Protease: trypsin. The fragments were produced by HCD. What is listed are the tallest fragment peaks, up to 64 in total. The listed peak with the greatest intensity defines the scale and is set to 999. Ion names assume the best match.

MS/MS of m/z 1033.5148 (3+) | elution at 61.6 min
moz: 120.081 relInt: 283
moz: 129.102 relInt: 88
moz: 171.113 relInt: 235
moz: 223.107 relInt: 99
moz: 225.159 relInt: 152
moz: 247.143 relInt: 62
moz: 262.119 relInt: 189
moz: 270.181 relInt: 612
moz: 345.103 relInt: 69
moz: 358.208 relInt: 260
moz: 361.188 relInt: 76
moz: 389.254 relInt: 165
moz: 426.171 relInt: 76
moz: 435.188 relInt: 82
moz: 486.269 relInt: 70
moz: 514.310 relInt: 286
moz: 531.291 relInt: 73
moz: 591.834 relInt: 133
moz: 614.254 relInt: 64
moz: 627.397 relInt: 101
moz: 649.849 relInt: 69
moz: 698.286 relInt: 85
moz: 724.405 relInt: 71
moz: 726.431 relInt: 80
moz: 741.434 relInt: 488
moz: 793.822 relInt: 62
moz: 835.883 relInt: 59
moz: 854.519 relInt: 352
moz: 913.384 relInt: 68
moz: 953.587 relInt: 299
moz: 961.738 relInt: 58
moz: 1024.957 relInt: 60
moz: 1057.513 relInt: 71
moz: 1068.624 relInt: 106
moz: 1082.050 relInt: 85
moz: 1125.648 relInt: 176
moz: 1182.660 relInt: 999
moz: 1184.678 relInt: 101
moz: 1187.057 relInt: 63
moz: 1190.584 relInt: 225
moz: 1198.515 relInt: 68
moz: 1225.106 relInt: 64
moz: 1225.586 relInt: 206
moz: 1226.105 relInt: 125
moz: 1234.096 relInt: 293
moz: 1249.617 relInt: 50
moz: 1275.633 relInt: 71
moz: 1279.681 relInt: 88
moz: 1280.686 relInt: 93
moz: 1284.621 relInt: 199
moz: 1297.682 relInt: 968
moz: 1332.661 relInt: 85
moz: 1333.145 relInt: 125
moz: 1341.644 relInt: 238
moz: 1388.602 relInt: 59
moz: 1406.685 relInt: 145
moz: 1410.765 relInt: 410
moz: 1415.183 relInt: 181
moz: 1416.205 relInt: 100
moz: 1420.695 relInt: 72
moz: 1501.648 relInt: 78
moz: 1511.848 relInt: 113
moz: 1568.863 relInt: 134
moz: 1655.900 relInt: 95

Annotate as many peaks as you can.
358.21,y3 +PNK
514.31,y4 +R
627.40,y5 +L
741.43,y6 +N
854.52,y7 +I
953.59,y8 +V
1068.62,y9 +D
1125.65,y10 +G
1182.66,y11 +G
591.83,y11^2
1297.68,y12 +N[+0.9840]
1410.77,y13 +L
1190.58,y24^2
1234.10,y25^2 +S
1284.62,y26^2 +T
1341.64,y27^2 +N
1415.18,y28^2 +F
171.11,b2 +IG
270.18,b3 +V
531.29,b5 +FN
1057.51,b11
129.10,y1-H2O
724.41,y6-NH3
1279.68,y12-H2O
1225.11,y25-H2O^2
1225.59,y25-NH3^2
1275.63,y26-H2O^2
1333.15,y27-NH3^2
1406.69,y28-NH3^2
835.88,b18-H2O^2
247.14,int VF
262.12,int FN
345.10,int N[+0.9840]GGD
361.19,int VFN
120.08,imm(F)
1280.69,y12-H2O+i

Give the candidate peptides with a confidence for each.
IGVFNTSGGSHSGQNSGTLN[+0.9840]GGDVINLRPNK
P(correct): 0.99

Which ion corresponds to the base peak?
The m/z 1182.660 peak is y11, meaning the last 11 residues (GGDVINLRPNK), charge 1+.